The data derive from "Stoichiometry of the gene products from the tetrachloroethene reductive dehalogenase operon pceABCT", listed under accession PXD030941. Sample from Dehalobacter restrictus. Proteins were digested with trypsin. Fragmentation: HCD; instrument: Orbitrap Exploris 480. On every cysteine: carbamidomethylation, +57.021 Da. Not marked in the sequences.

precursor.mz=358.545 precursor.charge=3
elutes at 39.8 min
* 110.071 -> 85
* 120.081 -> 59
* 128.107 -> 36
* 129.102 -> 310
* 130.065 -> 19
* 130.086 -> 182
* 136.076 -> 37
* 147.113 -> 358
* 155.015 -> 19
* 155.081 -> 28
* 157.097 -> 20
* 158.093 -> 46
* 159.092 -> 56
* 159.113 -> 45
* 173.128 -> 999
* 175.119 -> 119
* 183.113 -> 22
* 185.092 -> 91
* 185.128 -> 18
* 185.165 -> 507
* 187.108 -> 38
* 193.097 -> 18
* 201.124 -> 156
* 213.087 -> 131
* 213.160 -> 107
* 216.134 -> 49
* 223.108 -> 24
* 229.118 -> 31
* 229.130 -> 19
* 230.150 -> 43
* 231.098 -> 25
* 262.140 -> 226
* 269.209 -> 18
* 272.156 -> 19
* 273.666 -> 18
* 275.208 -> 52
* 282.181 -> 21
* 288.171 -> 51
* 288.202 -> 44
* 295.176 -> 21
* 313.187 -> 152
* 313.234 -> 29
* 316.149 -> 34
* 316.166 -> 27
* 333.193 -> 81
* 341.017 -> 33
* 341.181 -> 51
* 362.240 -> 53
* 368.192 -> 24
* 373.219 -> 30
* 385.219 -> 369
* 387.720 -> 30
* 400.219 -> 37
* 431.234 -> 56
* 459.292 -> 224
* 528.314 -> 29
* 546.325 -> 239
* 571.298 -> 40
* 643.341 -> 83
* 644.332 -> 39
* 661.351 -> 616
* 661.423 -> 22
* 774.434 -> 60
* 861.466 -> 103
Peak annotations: 147.113 y1 +K, 275.208 y2 +K, 362.240 y3 +S, 459.292 y4 +P, 230.150 y4++, 546.325 y5 +S, 273.666 y5++, 661.351 y6 +D, 774.434 y7 +I, 387.720 y7++, 861.466 y8 +S, 431.234 y8++, 213.160 b2 +LV, 129.102 y1-H2O, 130.086 y1-NH3, 528.314 y5-H2O, 643.341 y6-H2O, 282.181 b3-H2O, 185.165 a2, 157.097 SP-CO internal, 159.113 VS-CO internal, 173.128 SI-CO internal, 183.113 SI-H2O internal, 185.092 SP internal, 187.108 VS internal, 201.124 SI internal, 216.134 SK internal, 229.118 ID internal, 295.176 PSK-H2O internal, 313.187 PSK internal, 316.149 SID internal, 400.219 SPSK internal
Peptide candidates:
1) LVSIDSPSKK [99%]
Modifications: none; Chemical formula: C47H84N12O16; Calculated monoisotopic mass: 1072.6128 Da; Intensity explained: 72%; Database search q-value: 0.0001; Protein match: M20/M25/M40 family metallo-hydrolase (GQ588_01350, A0A857DDU2); Location: 12-21; Measured neutral mass: 1072.613 Da; Order taken from the database: L1-V2